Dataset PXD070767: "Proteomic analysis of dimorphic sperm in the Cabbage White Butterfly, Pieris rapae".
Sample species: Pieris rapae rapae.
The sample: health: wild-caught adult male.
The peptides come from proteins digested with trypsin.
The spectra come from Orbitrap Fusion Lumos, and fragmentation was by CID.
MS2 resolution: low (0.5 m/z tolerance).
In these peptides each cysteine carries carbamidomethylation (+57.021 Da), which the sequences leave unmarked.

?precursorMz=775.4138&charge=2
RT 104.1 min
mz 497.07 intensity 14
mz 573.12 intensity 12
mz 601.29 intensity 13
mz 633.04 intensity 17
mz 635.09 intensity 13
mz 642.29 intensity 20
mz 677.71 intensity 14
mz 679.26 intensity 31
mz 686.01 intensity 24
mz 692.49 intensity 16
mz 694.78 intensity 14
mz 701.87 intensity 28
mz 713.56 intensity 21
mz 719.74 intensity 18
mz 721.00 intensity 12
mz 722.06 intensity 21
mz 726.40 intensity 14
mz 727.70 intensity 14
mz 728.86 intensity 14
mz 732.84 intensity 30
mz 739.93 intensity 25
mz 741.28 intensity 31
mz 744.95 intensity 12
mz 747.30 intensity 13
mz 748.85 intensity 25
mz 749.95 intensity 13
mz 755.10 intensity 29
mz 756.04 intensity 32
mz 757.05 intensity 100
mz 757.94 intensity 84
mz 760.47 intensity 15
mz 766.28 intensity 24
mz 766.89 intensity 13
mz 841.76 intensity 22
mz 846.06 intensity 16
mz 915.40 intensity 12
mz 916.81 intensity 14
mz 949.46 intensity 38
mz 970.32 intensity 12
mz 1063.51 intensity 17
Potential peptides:
1. FPDQLSNILEVFK (very likely)
Formula: C73H112N16O21 | Theoretical neutral mass: 1548.8188 Da | Share of listed intensity explained: 13%
Peak annotations: 949.46 -> y8 | 701.87 -> y12^2 | 601.29 -> b5 | 915.40 -> b8 | 766.28 -> parent-18^2